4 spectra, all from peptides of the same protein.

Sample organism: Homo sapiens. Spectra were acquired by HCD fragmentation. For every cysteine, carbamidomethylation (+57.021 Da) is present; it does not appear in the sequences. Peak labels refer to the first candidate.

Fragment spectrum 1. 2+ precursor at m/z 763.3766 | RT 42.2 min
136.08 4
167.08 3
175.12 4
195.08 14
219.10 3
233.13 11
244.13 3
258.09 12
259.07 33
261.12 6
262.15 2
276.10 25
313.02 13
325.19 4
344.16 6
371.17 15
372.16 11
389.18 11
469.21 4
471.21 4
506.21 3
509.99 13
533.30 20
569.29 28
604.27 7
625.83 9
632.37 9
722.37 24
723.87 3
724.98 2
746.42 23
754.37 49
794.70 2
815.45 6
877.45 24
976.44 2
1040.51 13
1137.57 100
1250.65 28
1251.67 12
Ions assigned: 175.12 is y1 +R, 262.15 is y2 +S, 533.30 is y5 +GTL, 632.37 is y6 +V, 746.42 is y7 +N, 877.45 is y8 +M, 1040.51 is y9 +Y, 1137.57 is y10 +P, 569.29 is y10 2+, 1250.65 is y11 +L, 625.83 is y11 2+, 276.10 is b2 +QM[Oxidation], 389.18 is b3 +L, 258.09 is b2-H2O, 259.07 is b2-NH3, 325.19 is b3-CH4SO, 371.17 is b3-H2O, 372.16 is b3-NH3, 469.21 is b4-NH3, 754.37 is p-H2O 2+, 233.13 is PY-CO internal, 261.12 is PY internal, 506.21 is PYMN internal, 136.08 is imm Y
Peptide: QM[Oxidation]LPYMNVGTLSR [confident]

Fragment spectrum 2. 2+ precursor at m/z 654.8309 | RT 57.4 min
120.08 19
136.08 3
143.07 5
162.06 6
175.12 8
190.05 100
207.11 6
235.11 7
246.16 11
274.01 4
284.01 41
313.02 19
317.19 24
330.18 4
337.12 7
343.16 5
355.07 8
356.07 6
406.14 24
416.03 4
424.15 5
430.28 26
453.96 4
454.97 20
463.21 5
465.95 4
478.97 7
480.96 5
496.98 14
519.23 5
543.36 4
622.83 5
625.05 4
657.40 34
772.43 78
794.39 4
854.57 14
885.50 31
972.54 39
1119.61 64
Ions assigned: 175.12 is y1 +R, 246.16 is y2 +A, 317.19 is y3 +A, 430.28 is y4 +L, 543.36 is y5 +I, 657.40 is y6 +N, 772.43 is y7 +D, 885.50 is y8 +I, 972.54 is y9 +S, 1119.61 is y10 +F, 190.05 is b1 +[Acetyl]-M[Oxidation], 337.12 is b2 +F, 424.15 is b3 +S, 406.14 is b3-H2O, 519.23 is b4-H2O, 162.06 is a1, 622.83 is p-CH4SO 2+, 207.11 is FS-CO internal, 235.11 is FS internal, 343.16 is IDN internal, 120.08 is imm F
Peptide: [Acetyl]-M[Oxidation]FSIDNILAAR [confident]

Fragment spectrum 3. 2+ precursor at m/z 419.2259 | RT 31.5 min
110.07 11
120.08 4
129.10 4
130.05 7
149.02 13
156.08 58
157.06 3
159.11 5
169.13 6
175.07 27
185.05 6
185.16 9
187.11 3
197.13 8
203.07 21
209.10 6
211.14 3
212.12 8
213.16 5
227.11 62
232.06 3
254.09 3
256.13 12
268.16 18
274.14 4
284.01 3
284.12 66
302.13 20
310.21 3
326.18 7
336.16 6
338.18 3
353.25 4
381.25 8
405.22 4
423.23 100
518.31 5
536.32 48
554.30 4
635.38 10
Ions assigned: 156.08 is y1 +H, 227.11 is y2 +A, 326.18 is y3 +V, 423.23 is y4 +P, 212.12 is y4 2+, 536.32 is y5 +L, 635.38 is y6 +V, 203.07 is b2 +DS, 302.13 is b3 +V, 209.10 is y2-H2O, 405.22 is y4-H2O, 185.05 is b2-H2O, 284.12 is b3-H2O, 175.07 is a2, 274.14 is a3, 159.11 is SV-CO internal, 169.13 is PV-CO internal, 185.16 is VL-CO internal, 187.11 is SV internal, 197.13 is PV internal, 211.14 is LP internal, 213.16 is VL internal, 268.16 is PVA internal, 310.21 is VLP internal, 381.25 is LPVA internal, 110.07 is imm H
Peptide: DSVLPVAH [confident]

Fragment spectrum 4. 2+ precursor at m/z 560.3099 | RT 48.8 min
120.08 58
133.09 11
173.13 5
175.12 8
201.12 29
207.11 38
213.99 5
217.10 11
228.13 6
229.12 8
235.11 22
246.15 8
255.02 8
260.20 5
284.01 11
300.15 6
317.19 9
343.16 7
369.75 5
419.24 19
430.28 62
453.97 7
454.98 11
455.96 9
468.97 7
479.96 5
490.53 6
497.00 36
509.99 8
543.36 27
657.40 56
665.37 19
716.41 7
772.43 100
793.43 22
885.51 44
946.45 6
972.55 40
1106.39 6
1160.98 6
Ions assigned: 175.12 is y1 +R, 246.15 is y2 +A, 317.19 is y3 +A, 430.28 is y4 +L, 543.36 is y5 +I, 657.40 is y6 +N, 772.43 is y7 +D, 885.51 is y8 +I, 235.11 is b2 +FS, 217.10 is b2-H2O, 207.11 is a2, 173.13 is SI-CO internal, 201.12 is SI internal, 228.13 is NI internal, 229.12 is ID internal, 120.08 is imm F
Peptide: FSIDNILAAR [confident]

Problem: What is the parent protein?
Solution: Homeobox protein goosecoid (GSC, P56915).

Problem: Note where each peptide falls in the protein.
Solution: MFSIDNILAAR (5-15), FSIDNILAAR (6-15), DSVLPVAH (20-27), QMLPYMNVGTLSR (134-146).

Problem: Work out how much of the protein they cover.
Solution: They cover 32 of 257 residues (12%).